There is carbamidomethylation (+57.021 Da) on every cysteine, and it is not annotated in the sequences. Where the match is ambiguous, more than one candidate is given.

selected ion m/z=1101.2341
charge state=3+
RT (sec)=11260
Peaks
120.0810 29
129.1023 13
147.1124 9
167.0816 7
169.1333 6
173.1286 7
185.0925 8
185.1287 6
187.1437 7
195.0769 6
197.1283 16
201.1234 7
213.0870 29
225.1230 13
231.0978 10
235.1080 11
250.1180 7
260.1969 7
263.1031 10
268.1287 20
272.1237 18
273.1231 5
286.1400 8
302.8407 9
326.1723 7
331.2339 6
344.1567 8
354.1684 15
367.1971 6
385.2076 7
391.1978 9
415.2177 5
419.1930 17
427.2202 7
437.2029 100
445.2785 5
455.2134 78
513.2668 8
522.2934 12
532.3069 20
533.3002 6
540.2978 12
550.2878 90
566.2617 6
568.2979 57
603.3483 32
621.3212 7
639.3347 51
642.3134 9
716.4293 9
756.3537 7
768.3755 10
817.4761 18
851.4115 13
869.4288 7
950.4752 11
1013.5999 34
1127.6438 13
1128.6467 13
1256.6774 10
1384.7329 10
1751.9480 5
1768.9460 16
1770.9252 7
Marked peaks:
m/z 120.0810: immonium F
m/z 129.1023: y1-H2O+
m/z 147.1124: y1+
m/z 167.0816: internal PS-H2O
m/z 173.1286: internal TV-CO
m/z 185.0925: internal PS
m/z 185.1287: internal LA
m/z 197.1283: a2+
m/z 201.1234: internal TV
m/z 213.0870: internal ET-H2O
m/z 225.1230: b2+
m/z 231.0978: internal ET
m/z 235.1080: internal DF-CO
m/z 260.1969: y2+
m/z 263.1031: internal DF
m/z 268.1287: internal PST-H2O
m/z 272.1237: internal GVD
m/z 286.1400: internal PST
m/z 326.1723: a3+
m/z 331.2339: y3+
m/z 344.1567: internal ASNA
m/z 354.1684: b3+
m/z 385.2076: internal PSTV
m/z 415.2177: internal ETLA
m/z 419.1930: internal GVDF
m/z 427.2202: a4+
m/z 437.2029: b4-H2O+
m/z 445.2785: y4+
m/z 455.2134: b4+
m/z 513.2668: internal PSTVQ
m/z 532.3069: y5+
m/z 550.2878: b5-H2O+
m/z 568.2979: b5+
m/z 603.3483: y6+
m/z 621.3212: b6-H2O+
m/z 639.3347: b6+
m/z 642.3134: internal PSTVQE
m/z 716.4293: y7+
m/z 768.3755: b7+
m/z 817.4761: y8+
m/z 851.4115: b8-H2O+
m/z 869.4288: b8+
m/z 950.4752: b9-H2O+
m/z 1013.5999: y10+
m/z 1127.6438: y11+
m/z 1128.6467: y11+ iso1
m/z 1256.6774: y12+
m/z 1384.7329: y13+
m/z 1768.9460: y17+
Matches:
#1 [Gln->pyro-Glu]-QLETLAETVGVDFFPSTVQENPVTIASNALK (confidence 0.99)
Molecular formula: C148H233N35O50 | Calculated monoisotopic mass: 3300.6766 Da | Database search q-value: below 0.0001 | Protein: Signal recognition particle protein (ffh, B4EUW3) | Residues: 147-177

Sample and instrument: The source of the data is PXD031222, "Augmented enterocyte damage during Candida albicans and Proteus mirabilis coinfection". The study's record names Candida albicans and Proteus mirabilis HI4320. The sample: strain: HI4320; medium: KBM cell culture medium; treatment: none (unconditioned medium); time: 5 h. Proteins were digested with trypsin. The instrument used was Q Exactive HF.